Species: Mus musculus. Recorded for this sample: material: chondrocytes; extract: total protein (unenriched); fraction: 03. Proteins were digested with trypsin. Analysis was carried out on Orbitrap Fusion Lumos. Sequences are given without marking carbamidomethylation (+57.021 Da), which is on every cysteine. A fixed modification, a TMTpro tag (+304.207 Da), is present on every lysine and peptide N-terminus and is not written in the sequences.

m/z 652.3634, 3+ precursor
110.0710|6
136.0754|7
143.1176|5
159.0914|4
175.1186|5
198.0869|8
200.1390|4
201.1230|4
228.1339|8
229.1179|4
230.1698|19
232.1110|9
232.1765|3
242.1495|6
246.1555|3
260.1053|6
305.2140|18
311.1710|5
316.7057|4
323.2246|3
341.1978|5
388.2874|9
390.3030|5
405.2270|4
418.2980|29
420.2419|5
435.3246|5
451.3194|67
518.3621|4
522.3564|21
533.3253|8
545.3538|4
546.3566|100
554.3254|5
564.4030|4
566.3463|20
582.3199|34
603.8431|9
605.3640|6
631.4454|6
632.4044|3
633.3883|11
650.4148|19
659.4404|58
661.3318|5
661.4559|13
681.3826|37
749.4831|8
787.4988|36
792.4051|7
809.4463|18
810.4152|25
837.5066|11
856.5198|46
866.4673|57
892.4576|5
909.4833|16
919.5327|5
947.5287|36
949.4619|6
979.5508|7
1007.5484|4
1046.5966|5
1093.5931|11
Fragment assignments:
546.3566 → b2
451.3194 → y1
659.4404 → b3
787.4988 → b4
947.5287 → b5
418.2980 → b1
810.4152 → y4
566.3463 → y2
305.2140 → whole tag
909.4833 → y5
232.1110 → internal CV-CO
792.4051 → y4-H2O
242.1495 → internal QI
631.4454 → a3
260.1053 → internal CV
892.4576 → y5-NH3
1046.5966 → b6
390.3030 → a1
919.5327 → a5
229.1179 → internal VE
201.1230 → internal VE-CO
518.3621 → a2
Assignment: LQIQCVVEDDK (prob. 99%)
Modified residues: only the fixed ones
Formula: C72[13C]14H145N17[15N]4O27S
Calculated mass: 1954.0691 Da
Mass error: -0.4 ppm
Intensity explained: 51%
Measured neutral mass: 1954.068 Da
Order not shown by the fragments: E8-D9
Likely co-fragmented peptide: NYVQGINLVQAK (3+), giving y2 522.3564, b2 582.3199, y3 650.4148, y4 749.4831, b4 809.4463, b5 866.4673, b6 979.5508, b7 1093.5931